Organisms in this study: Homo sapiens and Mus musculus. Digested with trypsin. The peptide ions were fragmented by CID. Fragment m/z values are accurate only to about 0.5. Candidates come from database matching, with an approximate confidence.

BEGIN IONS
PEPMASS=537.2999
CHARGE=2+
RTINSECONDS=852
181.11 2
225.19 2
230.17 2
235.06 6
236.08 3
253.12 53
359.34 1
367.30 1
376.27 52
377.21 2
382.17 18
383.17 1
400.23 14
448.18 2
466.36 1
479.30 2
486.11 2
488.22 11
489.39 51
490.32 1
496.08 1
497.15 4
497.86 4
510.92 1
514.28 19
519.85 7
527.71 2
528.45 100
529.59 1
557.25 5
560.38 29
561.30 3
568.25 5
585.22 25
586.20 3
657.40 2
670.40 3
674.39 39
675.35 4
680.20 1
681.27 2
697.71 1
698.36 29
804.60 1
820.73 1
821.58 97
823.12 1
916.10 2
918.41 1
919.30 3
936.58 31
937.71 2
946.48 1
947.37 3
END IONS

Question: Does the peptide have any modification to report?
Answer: Yes. Modification entry: a TMT 6/10/11-plex tag on K7.

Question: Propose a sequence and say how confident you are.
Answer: HDFNALK(tmt)
Match probability: 99%
Close rivals: none close

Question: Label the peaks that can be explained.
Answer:
225.19  a2
235.06  b2-18
253.12  b2
376.27  y1
377.21  y1 13C
382.17  b3-18
383.17  b3-18 13C
400.23  b3
489.39  y2
490.32  y2 13C
497.15  b4-17
514.28  b4
528.45  parent-18(2+)
557.25  a5
560.38  y3
561.30  y3 13C
568.25  b5-17
585.22  b5
586.20  b5 13C
670.40  a6
674.39  y4
675.35  y4 13C
698.36  b6
821.58  y5
936.58  y6
937.71  y6 13C

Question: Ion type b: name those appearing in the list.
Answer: b2, b3, b4, b5 and b6.